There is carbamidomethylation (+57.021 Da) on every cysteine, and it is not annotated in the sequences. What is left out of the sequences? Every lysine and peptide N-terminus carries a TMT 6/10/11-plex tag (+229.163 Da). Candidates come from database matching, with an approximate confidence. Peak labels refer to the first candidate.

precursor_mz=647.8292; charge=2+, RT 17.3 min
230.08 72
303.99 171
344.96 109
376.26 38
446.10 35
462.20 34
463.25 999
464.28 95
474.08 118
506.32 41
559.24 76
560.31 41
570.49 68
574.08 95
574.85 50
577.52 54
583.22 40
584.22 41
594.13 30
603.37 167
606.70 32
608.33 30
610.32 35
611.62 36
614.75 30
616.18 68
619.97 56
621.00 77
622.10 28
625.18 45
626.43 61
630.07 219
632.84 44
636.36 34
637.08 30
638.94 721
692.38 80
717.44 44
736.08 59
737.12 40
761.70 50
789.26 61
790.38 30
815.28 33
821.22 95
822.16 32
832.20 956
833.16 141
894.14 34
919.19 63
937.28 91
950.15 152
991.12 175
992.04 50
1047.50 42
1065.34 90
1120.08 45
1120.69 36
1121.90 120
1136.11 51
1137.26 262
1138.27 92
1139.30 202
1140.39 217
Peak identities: y2 (463.25), b5 (832.20), prec-H2O^2+ (638.94), b3 (603.37), y6 (950.15), b5 M+1 (833.16), b2 (474.08), b1 (344.96), y2 M+1 (464.28), y5 (821.22), y4 (692.38), b6 (919.19), y1 (376.26), b5-NH3 (815.28), y5 M+1 (822.16)
ID: DEENDSK
Assignment confidence: very strong, 98%
Elemental formula: C47[13C]8H89N11[15N]2O22
Monoisotopic mass: 1293.6454 Da
Precursor mass error: -1.2 ppm
Backbone bonds with an ion: 5 of 6
From protein: Cytoplasmic dynein 1 intermediate chain 2 (Dync1i2, O88487)
Protein positions: 170-176
Neutral mass: 1293.644 Da

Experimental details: The sample under study is from Mus musculus. The sample: material: jejunal tissue. Protease for the digest: trypsin. The peptide ions were fragmented by CID; the mass spectrometer was Orbitrap Fusion Lumos. Low-resolution MS/MS; allow 0.5 m/z on fragment masses.